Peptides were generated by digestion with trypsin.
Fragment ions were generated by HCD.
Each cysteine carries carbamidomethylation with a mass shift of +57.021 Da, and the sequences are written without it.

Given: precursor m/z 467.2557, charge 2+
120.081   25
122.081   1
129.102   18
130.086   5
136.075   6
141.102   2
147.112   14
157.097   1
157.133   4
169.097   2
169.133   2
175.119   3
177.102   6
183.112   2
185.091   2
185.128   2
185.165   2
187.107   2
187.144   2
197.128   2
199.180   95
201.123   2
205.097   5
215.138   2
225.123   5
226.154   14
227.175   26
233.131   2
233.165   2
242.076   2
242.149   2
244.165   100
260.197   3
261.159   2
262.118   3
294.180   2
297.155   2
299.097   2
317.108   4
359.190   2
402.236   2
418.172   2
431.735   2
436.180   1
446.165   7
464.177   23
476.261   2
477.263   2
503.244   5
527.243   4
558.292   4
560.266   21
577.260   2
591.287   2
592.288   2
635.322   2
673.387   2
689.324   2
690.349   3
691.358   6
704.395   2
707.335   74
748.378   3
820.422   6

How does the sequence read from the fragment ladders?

Precursor neutral mass is 932.497 Da (m/z 467.2557, charge state 2+).

The y series goes from the C-terminus, and its starting value is water plus a proton (19.018):
y1 147.112: +128.094 = K
y2 244.165: +97.053 = P
y3 359.190: +115.025 = D
y5 503.244: +144.054 = possibly G + S (order not shown)
y6 560.266: +57.022 = G
y7 707.335: +147.069 = F
y8 820.422: +113.087 = L/I
Final y -> MH+: 113.08 = L/I

We read the b series from the N-terminus, starting from a proton (1.007):
b2 227.175: +226.168 = a gap consistent with L/I + L/I
b(n) 690.349: +463.174 = residues not identified by this step
Step from the last b ion to MH+ less water: 225.14 = possibly K + P (order not shown)

Partial sequence: LLFG[gap 144.054]DPK. Leu and Ile weigh the same, so both are written L.

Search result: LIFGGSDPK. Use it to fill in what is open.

144.054 = GS (calculated 144.053)
The whole peptide comes to 932.497 Da, against 932.497 measured.

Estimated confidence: 0.99
Explained peaks: 120.081 Imm-F, 129.102 y1-H2O, 130.086 y1-NH3, 147.112 y1, 177.102 internal-FG-CO, 199.180 a2, 205.097 internal-FG, 226.154 y2-H2O, 227.175 b2, 233.165 internal-IF-CO, 244.165 y2, 261.159 internal-IF, 262.118 internal-FGG, 317.108 internal-GGSD, 359.190 y3, 503.244 y5, 560.266 y6, 689.324 y7-H2O, 690.349 b7, 707.335 y7, 820.422 y8